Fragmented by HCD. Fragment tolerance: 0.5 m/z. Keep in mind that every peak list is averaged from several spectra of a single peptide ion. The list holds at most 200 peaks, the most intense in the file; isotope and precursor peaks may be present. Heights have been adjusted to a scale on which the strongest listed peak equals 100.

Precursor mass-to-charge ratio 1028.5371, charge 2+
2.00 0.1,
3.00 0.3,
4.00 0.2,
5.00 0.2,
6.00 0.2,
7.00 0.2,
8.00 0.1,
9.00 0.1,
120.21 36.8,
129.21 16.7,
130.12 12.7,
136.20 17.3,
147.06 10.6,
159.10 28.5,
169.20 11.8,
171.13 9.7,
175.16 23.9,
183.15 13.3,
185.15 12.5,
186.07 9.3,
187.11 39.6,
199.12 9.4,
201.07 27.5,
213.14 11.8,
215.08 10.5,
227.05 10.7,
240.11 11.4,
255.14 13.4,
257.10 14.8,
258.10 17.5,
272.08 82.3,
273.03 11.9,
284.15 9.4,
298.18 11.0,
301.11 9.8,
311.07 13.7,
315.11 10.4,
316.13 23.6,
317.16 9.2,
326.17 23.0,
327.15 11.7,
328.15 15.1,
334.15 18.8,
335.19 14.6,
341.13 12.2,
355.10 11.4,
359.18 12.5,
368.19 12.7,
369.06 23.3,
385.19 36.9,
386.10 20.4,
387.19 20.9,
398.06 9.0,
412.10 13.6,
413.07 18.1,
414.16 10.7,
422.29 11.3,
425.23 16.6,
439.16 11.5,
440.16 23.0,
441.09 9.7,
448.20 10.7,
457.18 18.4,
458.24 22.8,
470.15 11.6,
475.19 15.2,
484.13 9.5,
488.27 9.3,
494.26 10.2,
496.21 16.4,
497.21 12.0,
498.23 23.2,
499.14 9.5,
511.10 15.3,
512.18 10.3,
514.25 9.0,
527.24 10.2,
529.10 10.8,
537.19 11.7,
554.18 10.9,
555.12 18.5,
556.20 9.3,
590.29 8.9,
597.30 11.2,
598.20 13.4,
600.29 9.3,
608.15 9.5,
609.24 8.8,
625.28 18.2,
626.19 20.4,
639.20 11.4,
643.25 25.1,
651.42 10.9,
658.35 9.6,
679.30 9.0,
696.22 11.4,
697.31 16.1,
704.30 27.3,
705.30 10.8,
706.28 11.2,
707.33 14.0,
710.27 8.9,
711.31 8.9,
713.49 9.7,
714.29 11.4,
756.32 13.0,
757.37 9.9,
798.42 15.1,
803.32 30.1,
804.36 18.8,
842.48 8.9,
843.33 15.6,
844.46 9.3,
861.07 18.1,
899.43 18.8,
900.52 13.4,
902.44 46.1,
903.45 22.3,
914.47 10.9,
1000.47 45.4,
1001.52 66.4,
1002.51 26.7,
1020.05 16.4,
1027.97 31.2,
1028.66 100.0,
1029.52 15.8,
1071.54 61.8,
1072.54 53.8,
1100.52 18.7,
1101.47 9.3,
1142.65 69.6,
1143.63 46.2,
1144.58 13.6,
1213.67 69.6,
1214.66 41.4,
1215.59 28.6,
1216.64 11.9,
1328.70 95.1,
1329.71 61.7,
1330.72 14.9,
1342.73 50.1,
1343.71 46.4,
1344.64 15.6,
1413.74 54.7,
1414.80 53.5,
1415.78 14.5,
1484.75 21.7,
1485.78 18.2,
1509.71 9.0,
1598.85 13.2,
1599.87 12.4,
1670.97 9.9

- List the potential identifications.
  - SVAEANAAEAAATTNSVLLPR	firm

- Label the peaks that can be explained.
  159.10: a2
175.16: y1
187.11: b2
240.11: b3-H2O
255.14: y2-NH3
258.10: b3
272.08: y2
359.18: a4
368.19: y3-NH3
369.06: b4-H2O
385.19: y3
387.19: b4
440.16: b5-H2O
458.24: b5
498.23: y4
499.14: y4 isotope
554.18: b6-H2O
555.12: b6-NH3
597.30: y5
625.28: b7-H2O
626.19: b7-NH3
643.25: b7
696.22: b8-H2O
697.31: b8-NH3
707.33: y14 2+
714.29: b8
798.42: y7
843.33: b9
844.46: b9 isotope
899.43: y8
900.52: y8 isotope
914.47: b10
1000.47: y9
1071.54: y10
1142.65: y11
1143.63: y11 isotope
1213.67: y12
1214.66: y12 isotope
1342.73: y13
1343.71: y13 isotope
1413.74: y14
1414.80: y14 isotope
1484.75: y15
1485.78: y15 isotope
1598.85: y16
1599.87: y16 isotope

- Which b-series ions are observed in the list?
  b2, b3, b4, b5, b7, b8, b9 and b10.

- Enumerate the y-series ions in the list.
  y1, y2, y3, y4, y5, y7, y8, y9, y10, y11, y12, y13, y14, y15 and y16.

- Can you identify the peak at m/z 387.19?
  For m/z 387.19, the assignment is b4: the first 4 residues (SVAE), charge 1+.